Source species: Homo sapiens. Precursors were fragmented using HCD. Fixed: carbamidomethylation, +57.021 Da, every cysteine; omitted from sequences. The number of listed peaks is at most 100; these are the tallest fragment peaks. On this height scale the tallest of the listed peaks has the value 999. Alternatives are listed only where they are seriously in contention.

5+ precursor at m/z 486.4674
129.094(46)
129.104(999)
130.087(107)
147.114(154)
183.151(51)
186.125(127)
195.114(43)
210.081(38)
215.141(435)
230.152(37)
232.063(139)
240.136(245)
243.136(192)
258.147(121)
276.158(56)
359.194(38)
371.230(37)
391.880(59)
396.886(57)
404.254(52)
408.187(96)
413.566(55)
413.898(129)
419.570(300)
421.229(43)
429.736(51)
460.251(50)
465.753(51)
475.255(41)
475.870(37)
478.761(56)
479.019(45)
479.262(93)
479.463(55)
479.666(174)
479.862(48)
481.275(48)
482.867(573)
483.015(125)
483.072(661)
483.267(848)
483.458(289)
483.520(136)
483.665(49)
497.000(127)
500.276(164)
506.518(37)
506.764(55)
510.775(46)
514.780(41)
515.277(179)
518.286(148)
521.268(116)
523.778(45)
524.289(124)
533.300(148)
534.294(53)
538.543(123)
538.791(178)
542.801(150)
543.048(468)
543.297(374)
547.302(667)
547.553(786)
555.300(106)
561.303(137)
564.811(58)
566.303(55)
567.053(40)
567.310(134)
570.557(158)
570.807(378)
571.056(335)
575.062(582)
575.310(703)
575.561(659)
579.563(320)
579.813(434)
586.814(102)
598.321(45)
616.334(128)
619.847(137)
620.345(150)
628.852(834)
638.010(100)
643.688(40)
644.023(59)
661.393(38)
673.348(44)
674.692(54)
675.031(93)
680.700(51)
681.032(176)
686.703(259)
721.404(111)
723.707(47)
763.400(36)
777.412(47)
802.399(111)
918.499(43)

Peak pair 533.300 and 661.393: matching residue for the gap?
Spacing 128.093 -> lysine (K), residue mass 128.095.

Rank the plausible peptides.
LEKETKEEGKPLQQEKEKEK
Chance of being right: 99%

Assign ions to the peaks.
* 129.104 = y(1)-H2O
* 628.852 = y(10)^2+
* 483.072 = prec-H2O^5+ 13C
* 482.867 = prec-H2O^5+
* 215.141 = a(2)
* 419.570 = y(10)^3+
* 686.703 = y(17)^3+
* 243.136 = b(2)
* 500.276 = b(4)
* 147.114 = y(1)
* 620.345 = y(10)-H2O^2+ 13C
* 533.300 = y(4)
* 619.847 = y(10)-H2O^2+
* 567.310 = y(14)^3+
* 524.289 = y(13)^3+
* 258.147 = y(2)-H2O
* 721.404 = y(12)^2+
* 130.087 = y(1)-NH3
* 586.814 = b(10)^2+
* 644.023 = y(16)^3+ 13C
* 276.158 = y(2)
* 404.254 = y(3)
* 429.736 = b(7)^2+
* 481.275 = y(12)^3+
* 777.412 = y(13)-NH3^2+
* 523.778 = y(8)^2+
* 918.499 = y(7)
* 514.780 = y(8)-H2O^2+
* 643.688 = y(16)^3+
* 359.194 = internal KET
* 661.393 = y(5)
* 371.230 = b(3)